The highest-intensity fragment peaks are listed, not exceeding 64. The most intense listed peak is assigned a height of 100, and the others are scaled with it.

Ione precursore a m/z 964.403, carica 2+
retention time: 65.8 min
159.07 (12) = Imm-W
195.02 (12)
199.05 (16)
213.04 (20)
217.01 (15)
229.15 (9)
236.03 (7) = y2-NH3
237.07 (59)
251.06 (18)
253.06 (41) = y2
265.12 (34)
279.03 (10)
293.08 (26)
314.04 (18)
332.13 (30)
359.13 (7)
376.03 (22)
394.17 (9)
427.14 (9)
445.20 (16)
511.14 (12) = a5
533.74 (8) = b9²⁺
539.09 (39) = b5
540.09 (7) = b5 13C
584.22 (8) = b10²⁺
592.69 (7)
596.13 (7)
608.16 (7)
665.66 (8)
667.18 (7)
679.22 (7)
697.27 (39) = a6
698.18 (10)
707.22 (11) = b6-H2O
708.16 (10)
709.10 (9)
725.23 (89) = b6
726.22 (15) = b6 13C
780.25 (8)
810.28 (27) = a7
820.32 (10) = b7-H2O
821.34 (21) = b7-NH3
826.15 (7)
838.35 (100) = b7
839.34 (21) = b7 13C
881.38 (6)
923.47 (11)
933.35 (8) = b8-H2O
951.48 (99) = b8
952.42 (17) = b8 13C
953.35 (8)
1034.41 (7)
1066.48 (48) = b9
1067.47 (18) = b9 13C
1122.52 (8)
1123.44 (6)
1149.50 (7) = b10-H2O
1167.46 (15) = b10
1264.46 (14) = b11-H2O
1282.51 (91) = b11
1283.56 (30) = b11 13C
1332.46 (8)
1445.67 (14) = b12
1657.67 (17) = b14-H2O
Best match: GNDDHWIIDTDYETYA - 99%
Modified residues: none | Elemental formula: C85H114N20O32 | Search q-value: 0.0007 | Peptide ends: one end was not made by the enzyme | Order not fixed by the main ion series: G1-H5, E13-T14, Y15-A16

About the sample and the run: Protein cleavage by trypsin. Fragmentation method: HCD. Fragment masses are of low resolution, good to about 0.5 m/z.